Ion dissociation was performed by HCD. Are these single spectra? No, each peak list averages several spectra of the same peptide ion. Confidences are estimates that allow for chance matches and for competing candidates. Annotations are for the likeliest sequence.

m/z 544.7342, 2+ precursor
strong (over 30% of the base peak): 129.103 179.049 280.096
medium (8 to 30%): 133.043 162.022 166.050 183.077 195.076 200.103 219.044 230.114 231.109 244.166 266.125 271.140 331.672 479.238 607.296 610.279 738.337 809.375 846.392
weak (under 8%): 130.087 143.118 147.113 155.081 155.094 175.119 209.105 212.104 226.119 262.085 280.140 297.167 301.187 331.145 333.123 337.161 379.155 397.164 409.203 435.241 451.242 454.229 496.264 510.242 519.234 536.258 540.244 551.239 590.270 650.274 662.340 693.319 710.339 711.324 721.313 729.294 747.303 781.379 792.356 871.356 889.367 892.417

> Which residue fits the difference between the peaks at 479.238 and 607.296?
A difference of 128.058 is observed; it matches glutamine (Q), residue mass 128.059.

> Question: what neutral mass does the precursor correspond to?
It comes to 1087.454 Da, via (m/z − 1.00728) × 2.

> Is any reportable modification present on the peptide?
Yes, the peptide is modified: carbamidomethylation on C10.

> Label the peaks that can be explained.
133.043 = C(cam) immonium, 179.049 = y1, 183.077 = b2-NH3, 200.103 = b2, 209.105 = int AH, 262.085 = y2-H2O, 266.125 = int HQ, 271.140 = b3, 280.096 = y2, 280.140 = int AAH, 331.145 = int QMA, 333.123 = y3-H2O, 337.161 = int AHQ, 397.164 = int HQM, 451.242 = a5, 479.238 = b5, 590.270 = b6-NH3, 607.296 = b6, 710.339 = a7, 721.313 = b7-NH3, 738.337 = b7, 781.379 = a8, 809.375 = b8, 871.356 = y8-H2O, 889.367 = y8, 892.417 = b9-H2O

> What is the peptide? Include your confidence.
AQAAHQMATC(cam), probability 99%